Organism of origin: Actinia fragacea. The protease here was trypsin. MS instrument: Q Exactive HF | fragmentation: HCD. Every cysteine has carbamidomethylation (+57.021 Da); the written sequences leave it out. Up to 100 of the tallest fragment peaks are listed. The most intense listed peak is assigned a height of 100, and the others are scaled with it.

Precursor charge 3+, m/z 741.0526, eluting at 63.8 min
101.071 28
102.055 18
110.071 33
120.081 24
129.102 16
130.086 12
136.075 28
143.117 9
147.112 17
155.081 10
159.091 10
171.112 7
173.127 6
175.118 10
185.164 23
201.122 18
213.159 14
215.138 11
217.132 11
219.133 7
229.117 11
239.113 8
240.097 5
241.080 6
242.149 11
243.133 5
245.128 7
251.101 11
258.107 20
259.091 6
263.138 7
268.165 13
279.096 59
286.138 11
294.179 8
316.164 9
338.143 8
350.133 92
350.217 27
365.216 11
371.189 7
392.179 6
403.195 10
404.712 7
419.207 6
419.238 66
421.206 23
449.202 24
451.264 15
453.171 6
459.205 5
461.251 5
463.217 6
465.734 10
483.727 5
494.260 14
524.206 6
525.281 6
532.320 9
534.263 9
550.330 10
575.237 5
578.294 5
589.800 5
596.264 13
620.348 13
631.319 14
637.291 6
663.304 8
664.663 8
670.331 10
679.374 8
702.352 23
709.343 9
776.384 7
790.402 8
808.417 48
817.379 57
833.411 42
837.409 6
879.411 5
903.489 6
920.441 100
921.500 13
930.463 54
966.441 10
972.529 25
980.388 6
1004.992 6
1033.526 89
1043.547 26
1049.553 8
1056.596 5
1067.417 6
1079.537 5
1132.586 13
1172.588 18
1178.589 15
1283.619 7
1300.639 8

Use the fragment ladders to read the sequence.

The precursor, m/z 741.0526 with charge state 3+, has neutral mass 2220.136 Da.

Here is the y series, read from the C-terminus and starting from water plus a proton (19.018):
y1 147.112: +128.094 = K
y2 294.179: +147.067 = F
y3 365.216: +71.037 = A
y4 494.260: +129.044 = E
y5 631.319: +137.059 = H
y6 702.352: +71.033 = A
y7 817.379: +115.027 = D
y8 930.463: +113.084 = L/I
y9 1043.547: +113.084 = L/I
y10 1172.588: +129.041 = E
y11 1300.639: +128.051 = Q
From the last y ion up to MH+: 920.50 = unidentified residues

b fragments, read from the N-terminus, starting with one proton (1.007):
b2 213.159: +212.152 = a gap (could be L/I + V, in either order)
b3 350.217: +137.058 = H
b4 451.264: +101.047 = T
b5 550.330: +99.066 = V
b6 679.374: +129.044 = E
b7 808.417: +129.043 = E
b8 921.500: +113.083 = L/I
b9 1049.553: +128.053 = Q
b10 1178.589: +129.036 = E

Result: [212.152]HTVEELQELLDAHEAFK, incomplete where a mass is shown. Leu and Ile weigh the same, so both are written L.

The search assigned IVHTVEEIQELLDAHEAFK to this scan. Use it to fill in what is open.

212.152 = IV (calculated 212.152)
Its calculated mass is 2220.143 Da, and the precursor gives 2220.136.

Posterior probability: 0.99
Ion assignments: y1 (147.112), y2 (294.179), y3 (365.216), y4 (494.260), y5 (631.319), y5^2 (316.164), y6 (702.352), y7 (817.379), y8 (930.463), y8^2 (465.734), y9 (1043.547), y10 (1172.588), y11 (1300.639), y17^2 (1004.992), y17^3 (670.331), b2 (213.159), b3 (350.217), b4 (451.264), b5 (550.330), b6 (679.374), b7 (808.417), b7^2 (404.712), b8 (921.500), b8^2 (461.251), b9 (1049.553), b9^2 (525.281), b10 (1178.589), b10^2 (589.800), y1-H2O (129.102), y1-NH3 (130.086), y11-NH3 (1283.619), b4-H2O^2 (217.132), b5-H2O (532.320), b7-H2O (790.402), b8-H2O (903.489), a2 (185.164), int. AHE (338.143), int. EIQ (371.189), int. DAHE (453.171), int. TVEE (459.205), imm(Q) (101.071), imm(E) (102.055), imm(H) (110.071), imm(F) (120.081)